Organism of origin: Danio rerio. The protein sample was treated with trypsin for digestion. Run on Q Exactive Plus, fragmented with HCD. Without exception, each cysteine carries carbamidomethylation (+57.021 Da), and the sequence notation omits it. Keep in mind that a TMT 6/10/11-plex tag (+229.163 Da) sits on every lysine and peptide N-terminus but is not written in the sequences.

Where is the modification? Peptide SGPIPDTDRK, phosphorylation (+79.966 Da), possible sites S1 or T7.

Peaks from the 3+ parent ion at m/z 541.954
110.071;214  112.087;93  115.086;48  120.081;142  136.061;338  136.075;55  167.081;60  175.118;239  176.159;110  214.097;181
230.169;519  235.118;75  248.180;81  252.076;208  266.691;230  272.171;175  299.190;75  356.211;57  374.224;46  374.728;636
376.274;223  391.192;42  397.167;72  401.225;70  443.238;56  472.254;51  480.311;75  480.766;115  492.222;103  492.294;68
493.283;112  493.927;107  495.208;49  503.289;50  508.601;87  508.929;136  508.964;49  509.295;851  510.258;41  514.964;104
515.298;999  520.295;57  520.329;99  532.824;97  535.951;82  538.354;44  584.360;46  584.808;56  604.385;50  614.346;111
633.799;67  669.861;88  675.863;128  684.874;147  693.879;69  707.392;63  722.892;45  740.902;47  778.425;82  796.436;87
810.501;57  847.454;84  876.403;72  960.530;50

Evidence: y4(2+) at 374.728, y6(2+) at 480.766 and y9(2+) at 614.346. Fits S1. Does not fit T7. The modification is assigned to S1: S[+79.9663]GPIPDTDRK.

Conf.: near certain, 99%
Peak identities: 376.274 y1, 266.691 y2(2+), 374.728 y4(2+), 960.530 y6, 480.766 y6(2+), 614.346 y9(2+), 397.167 b1, 876.403 b6, 472.254 y6-NH3(2+), 356.211 b2-H3PO4, 778.425 b6-H3PO4, 509.295 precursor-H3PO4(3+), 535.951 precursor-H2O(3+), 112.087 imm. R-NH3, 230.169 cleaved tag